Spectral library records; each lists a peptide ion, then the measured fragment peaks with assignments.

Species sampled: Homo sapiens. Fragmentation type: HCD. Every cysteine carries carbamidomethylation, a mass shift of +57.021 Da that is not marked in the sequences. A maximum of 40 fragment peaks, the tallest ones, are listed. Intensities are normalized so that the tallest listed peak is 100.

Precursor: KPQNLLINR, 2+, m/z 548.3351
120.0808 : 10.6
129.1022 : 22.1
133.0856 : 9.8
136.0756 : 9.1
158.0919 : 3.7 "y1-17"
175.1187 : 15.9 "y1"
183.1121 : 4.1
201.1229 : 4.2
209.1287 : 3.5 "b2-17"
214.1185 : 4.7
226.1185 : 19.4 "b4-17^2"
226.1543 : 14.9 "b2"
289.1614 : 7.8 "y2"
336.2025 : 10.1 "b3-18"
354.2120 : 3.8 "b3"
402.2462 : 11.8 "y3"
426.7572 : 8.7
453.2427 : 3.1 "int PQNL"
469.2746 : 4.5 "int QNLL"
475.7733 : 9.4 "y8-17^2"
484.2871 : 57.7 "y8^2"
515.3289 : 22.5 "y4"
526.2990 : 23.7
530.8141 : 7.9
539.3306 : 43.0 "p-18^2"
539.8244 : 74.4 "p-17^2"
571.2909 : 3.2
581.3427 : 3.3 "b5"
592.8596 : 15.7
628.4125 : 12.9 "y5"
642.3940 : 4.8
652.3019 : 4.6
707.5335 : 3.4
742.4554 : 41.1 "y6"
787.4097 : 7.9
793.4226 : 4.7
853.4947 : 4.4 "y7-17"
870.5101 : 40.8 "y7"
967.5692 : 100.0 "y8"
967.7684 : 4.3
Certainty: near certain

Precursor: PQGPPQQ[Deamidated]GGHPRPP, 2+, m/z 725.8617
110.0716 : 12.5 "imm. H"
115.0869 : 26.0
116.0710 : 14.9 "y1"
127.0868 : 20.4 "int GP-28"
147.1127 : 7.1
155.0815 : 18.5 "int GP"
175.1190 : 22.7
198.1238 : 20.3 "a2"
213.1234 : 42.5 "y2"
226.1186 : 67.6 "b2"
254.1613 : 8.9 "int PR"
257.1604 : 10.4
269.1067 : 11.4
283.1399 : 30.4 "b3"
311.1351 : 12.5
380.1928 : 18.7 "b4"
397.2194 : 12.3
466.2773 : 64.5 "y4"
536.2706 : 15.1 "y10^2"
584.7966 : 100.0 "y11^2"
605.3028 : 11.7 "b6"
613.3071 : 66.9 "y12^2"
619.8048 : 13.3 "b12^2"
668.3312 : 13.2 "b13^2"
668.8255 : 29.1 "y13-17^2"
677.3372 : 14.8 "y13^2"
682.3282 : 16.9
708.3350 : 28.0
708.8460 : 24.8
716.8524 : 7.7 "p-18^2"
717.3588 : 16.4
846.4229 : 35.0 "y8"
896.4985 : 13.4
939.5027 : 31.2
974.4808 : 10.5 "y9"
985.4484 : 24.4 "b10"
1071.5334 : 52.9 "y10"
1168.5861 : 26.4 "y11"
1225.6073 : 69.3 "y12"
1238.6001 : 11.6 "b12"
Certainty: near certain

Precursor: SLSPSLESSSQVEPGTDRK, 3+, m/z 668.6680
102.0552 : 9.8 "imm. E"
110.0712 : 10.1
129.1020 : 7.1 "y1-18"
147.1130 : 9.1 "y1"
157.0973 : 8.3 "int SP-28"
166.0612 : 7.1
173.1283 : 100.0 "a2"
185.0918 : 13.7 "int SP"
201.1234 : 58.9 "b2"
235.1190 : 38.5
254.1133 : 6.4
288.1548 : 12.6 "b3"
303.2137 : 11.2 "y2"
337.1847 : 26.9 "y6^2"
348.2026 : 6.3
427.2181 : 6.5 "int PSLE"
514.2494 : 9.6 "int PSLES"
545.2638 : 10.6
572.9513 : 12.3 "y16^3"
601.9576 : 8.0 "y17^3"
619.8041 : 8.2
645.8147 : 7.1 "y12^2"
662.3295 : 5.9
670.3004 : 5.6
673.3622 : 84.9 "y6"
710.3427 : 10.4 "y13^2"
767.3788 : 6.2
802.4031 : 24.0 "y7"
810.3956 : 17.2 "y15^2"
816.3696 : 7.7
858.9228 : 29.4 "y16^2"
859.4235 : 39.3 "y16^2 13C"
901.4707 : 8.9 "y8"
902.4408 : 35.8 "y17^2"
988.4583 : 11.3
1044.4906 : 6.6
1101.5516 : 14.4
1102.5410 : 9.2
1116.5582 : 5.7 "y10"
1290.6226 : 8.3 "y12"
Certainty: near certain